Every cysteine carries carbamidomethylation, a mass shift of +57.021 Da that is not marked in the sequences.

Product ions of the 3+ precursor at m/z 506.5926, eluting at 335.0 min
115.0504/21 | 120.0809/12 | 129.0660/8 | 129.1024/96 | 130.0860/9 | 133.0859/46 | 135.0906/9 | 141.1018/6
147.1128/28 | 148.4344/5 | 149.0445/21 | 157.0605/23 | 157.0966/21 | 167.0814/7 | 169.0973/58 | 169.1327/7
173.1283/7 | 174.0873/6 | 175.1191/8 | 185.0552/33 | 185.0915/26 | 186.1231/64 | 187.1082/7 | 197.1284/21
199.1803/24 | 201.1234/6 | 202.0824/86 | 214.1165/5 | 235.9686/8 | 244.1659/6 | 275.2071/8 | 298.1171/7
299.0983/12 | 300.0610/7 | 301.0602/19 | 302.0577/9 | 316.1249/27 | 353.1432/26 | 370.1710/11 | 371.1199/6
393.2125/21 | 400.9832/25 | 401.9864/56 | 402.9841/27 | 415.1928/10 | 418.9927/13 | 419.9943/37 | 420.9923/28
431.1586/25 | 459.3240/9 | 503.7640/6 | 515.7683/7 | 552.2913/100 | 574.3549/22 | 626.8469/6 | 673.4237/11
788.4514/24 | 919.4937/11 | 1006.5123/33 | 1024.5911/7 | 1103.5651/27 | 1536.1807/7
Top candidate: SNNVPSMDVDALKK - 99%
Precursor error: +0.3 ppm
Share of listed intensity explained: 45%
Cleavages seen: 11 of 13
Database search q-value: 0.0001
Order not fixed by the main ion series: S1-N2, A11-L12
Assigned peaks: y1-H2O at 129.10; y1-NH3 at 130.09; y1 at 147.11; a2 at 174.09; b2-NH3 at 185.06; b2 at 202.08; y2 at 275.21; b3-H2O at 298.12; b3-NH3 at 299.10; b3 at 316.12; b4 at 415.19; int(PSMD) at 431.16; y4 at 459.32; y9^2 at 503.76; y10^2 at 552.29; y5 at 574.35; y6 at 673.42; y7 at 788.45; y8 at 919.49; y9 at 1006.51; y10 at 1103.57

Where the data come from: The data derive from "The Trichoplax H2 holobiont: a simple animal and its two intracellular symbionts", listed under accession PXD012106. Organism(s): Trichoplax sp. H2. Sample details: material: whole animals. The proteins were cleaved with trypsin. For these measurements the instrument was Q Exactive and fragmentation was done by HCD.